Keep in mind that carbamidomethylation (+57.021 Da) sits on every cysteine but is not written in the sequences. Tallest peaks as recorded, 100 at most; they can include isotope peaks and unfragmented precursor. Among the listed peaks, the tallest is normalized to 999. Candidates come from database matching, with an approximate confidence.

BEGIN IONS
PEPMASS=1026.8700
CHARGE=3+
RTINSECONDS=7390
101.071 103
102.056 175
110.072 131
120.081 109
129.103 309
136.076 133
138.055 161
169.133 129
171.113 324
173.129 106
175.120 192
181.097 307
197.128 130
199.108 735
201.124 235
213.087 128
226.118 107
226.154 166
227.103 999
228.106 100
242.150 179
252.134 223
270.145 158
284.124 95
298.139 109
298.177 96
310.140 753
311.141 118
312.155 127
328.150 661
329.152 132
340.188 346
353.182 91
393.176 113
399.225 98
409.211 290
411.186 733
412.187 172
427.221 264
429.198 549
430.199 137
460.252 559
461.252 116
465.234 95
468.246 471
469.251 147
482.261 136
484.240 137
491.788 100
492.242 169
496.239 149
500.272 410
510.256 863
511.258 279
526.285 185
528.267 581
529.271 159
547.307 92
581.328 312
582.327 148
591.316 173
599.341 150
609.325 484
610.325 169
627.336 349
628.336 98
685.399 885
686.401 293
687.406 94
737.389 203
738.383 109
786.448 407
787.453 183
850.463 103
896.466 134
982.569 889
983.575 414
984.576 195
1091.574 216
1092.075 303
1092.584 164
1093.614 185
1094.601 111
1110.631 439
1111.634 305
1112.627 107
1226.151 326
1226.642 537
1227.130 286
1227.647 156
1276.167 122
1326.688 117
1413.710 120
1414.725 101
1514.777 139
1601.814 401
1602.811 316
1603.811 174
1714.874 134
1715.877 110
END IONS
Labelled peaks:
  175.12 y(1) +R
  460.25 y(4) +PTS
  685.40 y(6) +PK
  786.45 y(7) +T
  982.57 y(9) +PV
  491.79 y(9)++
  1110.63 y(10) +Q
  1514.78 y(14)
  1601.81 y(15) +S
  1091.57 y(20)++
  1226.15 y(23)++ +PTA
  199.11 b(2) +TP
  328.15 b(3) +E
  429.20 b(4) +T
  528.27 b(5) +V
  627.34 b(6) +V
  896.47 b(9) +PTA
  547.31 y(10)-NH3++
  181.10 b(2)-H2O
  310.14 b(3)-H2O
  411.19 b(4)-H2O
  510.26 b(5)-H2O
  609.33 b(6)-H2O
  171.11 a(2)
  500.27 a(5)
  599.34 a(6)
  169.13 int(VP-CO)
  173.13 int(TV-CO)
  197.13 int(VP)
  201.12 int(TV)
  226.12 int(QP)
  226.15 int(PK)
  227.10 int(PE)
  242.15 int(LQ)
  252.13 int(PTA-H2O)
  270.15 int(PTA)
  298.14 int(APE)
  298.18 int(VPT)
  340.19 int(PEL)
  427.22 int(PETV)
  468.25 int(PELQ)
  496.24 int(PTAPE)
  526.29 int(PETVV)
  581.33 int(PELQI)
  101.07 immonium Q
  102.06 immonium E
  228.11 int(PE) 13C
  311.14 b(3)-H2O 13C
  329.15 b(3) 13C
  412.19 b(4)-H2O 13C
  430.20 b(4) 13C
  461.25 y(4) 13C
  469.25 int(PELQ) 13C
  511.26 b(5)-H2O 13C
  529.27 b(5) 13C
  582.33 int(PELQI) 13C
  610.33 b(6)-H2O 13C
  628.34 b(6) 13C
  686.40 y(6) 13C
  687.41 y(6) 13C2
  787.45 y(7) 13C
  983.58 y(9) 13C
  984.58 y(9) 13C2
  1092.08 y(20)++ 13C
  1092.58 y(20)++ 13C2
  1111.63 y(10) 13C
  1112.63 y(10) 13C2
  1602.81 y(15) 13C
  1603.81 y(15) 13C2
Ranking:
1. TPETVVPTAPELQISTSTDQPVTPKPTSR at M+1 [60%]
2. TPETVVPTAPELQ[Deamidated]ISTSTDQPVTPKPTSR [25%]
A deamidated peptide is hard to tell from a heavier isotope of the unmodified one.

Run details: Species of origin: Homo sapiens. Sample details: material: peripheral blood mononuclear cells; treatment: inflammatory stimulation plus dexamethasone; extract: nuclear proteins; method: Q Exactive LC-MS/MS. Proteins were cut into peptides with trypsin. Frag. method: HCD.